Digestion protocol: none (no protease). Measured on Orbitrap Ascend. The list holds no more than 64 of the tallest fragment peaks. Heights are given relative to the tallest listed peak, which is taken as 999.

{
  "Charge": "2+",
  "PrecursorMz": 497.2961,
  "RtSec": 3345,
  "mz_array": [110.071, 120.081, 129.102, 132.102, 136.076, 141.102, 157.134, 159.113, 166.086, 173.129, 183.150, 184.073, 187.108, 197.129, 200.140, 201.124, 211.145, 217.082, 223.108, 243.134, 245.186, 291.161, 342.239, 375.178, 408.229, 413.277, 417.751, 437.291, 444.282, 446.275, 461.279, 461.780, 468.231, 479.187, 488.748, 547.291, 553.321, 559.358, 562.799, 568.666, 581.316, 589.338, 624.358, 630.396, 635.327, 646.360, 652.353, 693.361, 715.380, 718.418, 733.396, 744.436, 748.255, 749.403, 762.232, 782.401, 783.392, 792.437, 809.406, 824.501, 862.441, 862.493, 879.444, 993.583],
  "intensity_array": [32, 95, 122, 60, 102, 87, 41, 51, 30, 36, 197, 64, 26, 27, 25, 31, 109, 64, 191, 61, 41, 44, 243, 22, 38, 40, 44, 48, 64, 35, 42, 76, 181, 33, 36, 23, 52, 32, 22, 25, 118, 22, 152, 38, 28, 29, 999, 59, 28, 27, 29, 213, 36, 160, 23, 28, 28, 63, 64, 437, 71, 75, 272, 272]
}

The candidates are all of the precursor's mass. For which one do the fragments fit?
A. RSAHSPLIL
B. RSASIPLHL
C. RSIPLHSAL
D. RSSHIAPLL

Selected: D, RSSHIAPLL.

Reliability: 0.99
Assignments:
652.353,b6
993.583,p
342.239,y3
468.231,b4
749.403,b7
624.358,a6
581.316,b5
862.493,b8
132.102,y1
553.321,a5
291.161,b5^2
245.186,y2
413.277,y4
110.071,imm(H)
635.327,b6-NH3